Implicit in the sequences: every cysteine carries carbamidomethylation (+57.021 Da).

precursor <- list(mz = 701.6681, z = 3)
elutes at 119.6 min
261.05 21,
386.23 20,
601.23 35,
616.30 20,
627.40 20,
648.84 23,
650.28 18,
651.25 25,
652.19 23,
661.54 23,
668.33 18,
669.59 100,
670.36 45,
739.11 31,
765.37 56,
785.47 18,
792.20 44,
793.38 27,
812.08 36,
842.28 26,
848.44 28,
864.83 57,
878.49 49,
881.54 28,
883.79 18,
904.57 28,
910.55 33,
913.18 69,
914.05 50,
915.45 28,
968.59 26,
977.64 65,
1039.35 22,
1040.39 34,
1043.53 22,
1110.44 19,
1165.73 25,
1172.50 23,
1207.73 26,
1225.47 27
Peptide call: ELTPEVLQEWLDELEEM
Assignment confidence: 0.90
Mods: none; Elemental formula: C93H143N19O34S; Explained intensity: 39%; Bonds covered: 8 of 16; From protein: Antithrombin-III (SERPINC1, P01008); Protein's organism: Homo sapiens; Stretches of unproven order: E1-Q8, E9-W10
Ions assigned:
261.05 21 unassigned,
386.23 20 unassigned,
601.23 35 unassigned,
616.30 20 unassigned,
627.40 20 unassigned,
648.84 23 unassigned,
650.28 18 y5,
651.25 25 unassigned,
652.19 23 unassigned,
661.54 23 unassigned,
668.33 18 unassigned,
669.59 100 b6 or b11++,
670.36 45 unassigned,
739.11 31 unassigned,
765.37 56 y6,
785.47 18 unassigned,
792.20 44 b13++,
793.38 27 unassigned,
812.08 36 unassigned,
842.28 26 unassigned,
848.44 28 b14++,
864.83 57 unassigned,
878.49 49 y7,
881.54 28 unassigned,
883.79 18 unassigned,
904.57 28 unassigned,
910.55 33 b8,
913.18 69 b15++,
914.05 50 unassigned,
915.45 28 unassigned,
968.59 26 b16-H2O++,
977.64 65 b16++,
1039.35 22 unassigned,
1040.39 34 unassigned,
1043.53 22 unassigned,
1110.44 19 unassigned,
1165.73 25 unassigned,
1172.50 23 unassigned,
1207.73 26 b10-H2O,
1225.47 27 unassigned

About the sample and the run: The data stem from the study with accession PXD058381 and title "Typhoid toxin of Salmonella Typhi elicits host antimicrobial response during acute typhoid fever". Biological source: Homo sapiens. Recorded for this sample: material: blood plasma, immunodepleted of 14 abundant proteins. Peptides were produced with trypsin as the protease. Recorded with CID fragmentation (instrument: LTQ Orbitrap Elite). Fragment tolerance: 0.5 m/z.